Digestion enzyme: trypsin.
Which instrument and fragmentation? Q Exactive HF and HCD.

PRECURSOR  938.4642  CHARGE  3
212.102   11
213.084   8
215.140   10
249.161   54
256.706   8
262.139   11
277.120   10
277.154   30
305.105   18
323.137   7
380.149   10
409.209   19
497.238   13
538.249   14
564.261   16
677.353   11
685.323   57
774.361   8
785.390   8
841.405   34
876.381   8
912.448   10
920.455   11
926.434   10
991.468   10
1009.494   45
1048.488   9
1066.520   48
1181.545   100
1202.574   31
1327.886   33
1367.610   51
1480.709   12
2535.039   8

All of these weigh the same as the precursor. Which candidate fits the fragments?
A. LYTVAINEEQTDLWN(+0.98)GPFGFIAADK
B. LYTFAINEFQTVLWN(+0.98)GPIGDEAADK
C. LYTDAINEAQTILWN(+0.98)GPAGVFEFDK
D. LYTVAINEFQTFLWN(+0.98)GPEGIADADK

LYTDAINEAQTILWN(+0.98)GPAGVFEFDK (C). Matched b and y ions per candidate: 2 for A, 2 for B, 15 for C and 2 for D.

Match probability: 0.99
Peak assignments:
215.140 int(TI)
249.161 a2
262.139 y2
277.120 int(FE)
277.154 b2
409.209 y3
538.249 y4
564.261 b5
677.353 b6
685.323 y5
774.361 b7-NH3
841.405 y7
912.448 y8
991.468 b9
1009.494 y9
1066.520 y10
1181.545 y11
1202.574 b11-H2O
1367.610 y12
1480.709 y13